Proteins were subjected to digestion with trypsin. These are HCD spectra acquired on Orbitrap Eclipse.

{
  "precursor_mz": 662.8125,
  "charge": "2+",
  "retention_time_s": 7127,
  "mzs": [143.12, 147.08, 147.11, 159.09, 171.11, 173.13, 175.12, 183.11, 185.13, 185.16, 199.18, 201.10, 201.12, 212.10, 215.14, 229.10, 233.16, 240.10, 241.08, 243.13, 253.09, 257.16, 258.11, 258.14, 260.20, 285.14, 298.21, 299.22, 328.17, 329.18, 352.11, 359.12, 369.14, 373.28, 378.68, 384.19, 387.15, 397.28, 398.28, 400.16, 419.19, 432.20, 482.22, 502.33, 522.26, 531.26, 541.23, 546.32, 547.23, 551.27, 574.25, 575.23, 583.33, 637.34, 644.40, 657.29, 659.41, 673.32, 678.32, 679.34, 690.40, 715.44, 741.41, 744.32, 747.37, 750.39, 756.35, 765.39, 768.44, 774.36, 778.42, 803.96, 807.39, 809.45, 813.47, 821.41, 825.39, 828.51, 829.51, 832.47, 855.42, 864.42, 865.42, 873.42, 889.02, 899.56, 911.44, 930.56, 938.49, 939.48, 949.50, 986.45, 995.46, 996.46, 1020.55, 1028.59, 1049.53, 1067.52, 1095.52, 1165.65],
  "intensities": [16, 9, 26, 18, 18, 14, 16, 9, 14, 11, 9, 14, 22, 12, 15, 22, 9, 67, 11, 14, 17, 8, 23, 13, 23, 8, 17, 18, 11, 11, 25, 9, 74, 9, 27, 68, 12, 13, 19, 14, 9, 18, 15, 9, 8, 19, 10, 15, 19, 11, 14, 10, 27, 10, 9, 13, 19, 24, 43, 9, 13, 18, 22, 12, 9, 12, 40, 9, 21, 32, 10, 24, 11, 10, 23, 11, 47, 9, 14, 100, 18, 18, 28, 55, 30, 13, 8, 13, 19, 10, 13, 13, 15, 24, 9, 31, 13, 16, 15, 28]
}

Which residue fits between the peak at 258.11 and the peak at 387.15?
Between the peaks lies a gap of 129.04, matching glutamate (E), for which the residue mass is 129.04.

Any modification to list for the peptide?
Modifications to report: none.

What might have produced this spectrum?
EQELFFFHDL, probability 99%

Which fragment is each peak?
b2-H2O (240.10), b2-NH3 (241.08), b2 (258.11), b3-H2O (369.14), y3 (384.19), b3 (387.15), FHD internal (400.16), FFH internal (432.20), b4-H2O (482.22), y4 (531.26), FFHD internal (547.23), y5 (678.32), y6-H2O (807.39), y6 (825.39), y8 (1067.52)